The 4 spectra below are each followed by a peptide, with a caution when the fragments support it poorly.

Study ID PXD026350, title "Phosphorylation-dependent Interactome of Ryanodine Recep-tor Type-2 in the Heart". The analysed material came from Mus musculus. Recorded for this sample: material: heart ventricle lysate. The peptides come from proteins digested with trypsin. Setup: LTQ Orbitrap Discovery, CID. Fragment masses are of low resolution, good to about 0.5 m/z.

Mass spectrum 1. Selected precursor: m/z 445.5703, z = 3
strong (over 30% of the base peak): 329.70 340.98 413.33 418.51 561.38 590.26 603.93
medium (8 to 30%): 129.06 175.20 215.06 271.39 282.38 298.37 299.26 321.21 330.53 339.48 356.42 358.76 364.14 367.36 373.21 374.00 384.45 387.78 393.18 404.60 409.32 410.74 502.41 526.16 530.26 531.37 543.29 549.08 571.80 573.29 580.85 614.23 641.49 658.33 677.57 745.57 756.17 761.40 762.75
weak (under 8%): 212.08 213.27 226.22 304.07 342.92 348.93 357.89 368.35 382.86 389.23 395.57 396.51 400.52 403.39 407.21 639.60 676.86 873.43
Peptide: KM[Oxidation]WKSPN[Deamidated]GTIR (probable)
PTMs: oxidation on M2 and deamidation on N7 | Source protein: Isocitrate dehydrogenase [NADP], mitochondrial (Idh2, P54071)
Peak identities: 175.20 (y1), 389.23 (y3), 561.38 (y5), 658.33 (y6), 329.70 (y6^2), 745.57 (y7), 373.21 (y7^2), 873.43 (y8), 530.26 (y9^2), 603.93 (y10^2), 590.26 (b4), 339.48 (b5^2), 580.85 (b10^2), 573.29 (b4-17), 387.78 (b6^2 or b10^3)

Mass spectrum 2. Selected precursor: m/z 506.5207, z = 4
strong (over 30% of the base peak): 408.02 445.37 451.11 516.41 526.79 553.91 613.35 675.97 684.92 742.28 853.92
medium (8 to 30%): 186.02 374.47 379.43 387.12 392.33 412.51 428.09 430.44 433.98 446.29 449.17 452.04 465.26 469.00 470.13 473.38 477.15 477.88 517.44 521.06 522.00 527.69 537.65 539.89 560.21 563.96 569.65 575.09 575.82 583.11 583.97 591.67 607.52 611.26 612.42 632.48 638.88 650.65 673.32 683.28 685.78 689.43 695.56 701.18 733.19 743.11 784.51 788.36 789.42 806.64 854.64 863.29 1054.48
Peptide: [Carbamidomethyl]-KIIKDGEQHEDLNEVAK (possible) / K[Carbamidomethyl]IIKDGEQHEDLNEVAK (unlikely)
The peaks do not settle the modification site.
Peak identities, taking the likeliest candidate: 560.21 (y5), 673.32 (y6), 788.36 (y7), 1054.48 (y9), 591.67 (y10^2), 684.92 (y12^2), 742.28 (y13^2), 806.64 (y14^2), 613.35 (y16^3), 186.02 (b1), 553.91 (b9^2), 675.97 (b11^2), 526.79 (b13^3), 853.92 (b14^2)

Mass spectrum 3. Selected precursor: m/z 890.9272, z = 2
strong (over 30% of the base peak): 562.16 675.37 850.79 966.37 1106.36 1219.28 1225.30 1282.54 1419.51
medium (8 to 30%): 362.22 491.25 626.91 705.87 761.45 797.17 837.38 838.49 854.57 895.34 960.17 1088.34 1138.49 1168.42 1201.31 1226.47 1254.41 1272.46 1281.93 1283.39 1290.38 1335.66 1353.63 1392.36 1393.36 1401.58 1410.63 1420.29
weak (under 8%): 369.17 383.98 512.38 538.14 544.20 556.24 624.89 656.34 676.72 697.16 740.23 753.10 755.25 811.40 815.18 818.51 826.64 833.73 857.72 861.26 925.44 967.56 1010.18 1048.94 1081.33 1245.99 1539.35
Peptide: AGLEQGSD[Carbamidomethyl]AGYLAESQK (possible) / [Carbamidomethyl]-AGLEQGSDAGYLAESQK (unlikely)
The peaks do not settle the modification site.
Peak identities, taking the likeliest candidate: 362.22 (y3), 491.25 (y4), 562.16 (y5), 675.37 (y6), 895.34 (y8), 966.37 (y9), 1138.49 (y10), 1225.30 (y11), 1282.54 (y12), 1410.63 (y13), 705.87 (y13^2), 556.24 (b6), 815.18 (b8), 1106.36 (b11), 1219.28 (b12), 1290.38 (b13), 1419.51 (b14), 544.20 (y5-18), 761.45 (y14-18^2), 538.14 (b6-18), 797.17 (b8-18), 925.44 (b10-18), 1088.34 (b11-18), 1201.31 (b12-18), 1272.46 (b13-18), 1401.58 (b14-18), 967.56 (y9+i), 1226.47 (y11+i), 1283.39 (y12+i)

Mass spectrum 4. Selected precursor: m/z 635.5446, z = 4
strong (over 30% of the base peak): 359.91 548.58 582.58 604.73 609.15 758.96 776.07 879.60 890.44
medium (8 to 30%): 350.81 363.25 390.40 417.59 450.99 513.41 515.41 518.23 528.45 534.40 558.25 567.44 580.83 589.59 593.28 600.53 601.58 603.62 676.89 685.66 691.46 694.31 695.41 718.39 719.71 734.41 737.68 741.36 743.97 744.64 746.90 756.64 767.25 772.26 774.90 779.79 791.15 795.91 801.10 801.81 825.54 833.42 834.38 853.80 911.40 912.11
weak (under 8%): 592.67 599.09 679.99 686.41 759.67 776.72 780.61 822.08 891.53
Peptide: HQGVM[Oxidation]VGMGQKDCYVGDEAQSKR (possible) / HQGVMVGM[Oxidation]GQKDCYVGDEAQSKR (possible)
The peaks do not settle the modification site.
Source protein: Beta-actin-like protein 2 (Actbl2, Q8BFZ3)
Peak identities, taking the likeliest candidate: 390.40 (y3), 589.59 (y5), 718.39 (y6), 359.91 (y6^2), 833.42 (y7), 890.44 (y8), 758.96 (y21^3), 363.25 (b7^2), 776.07 (b14^2), 825.54 (b15^2), 891.53 (y8+i)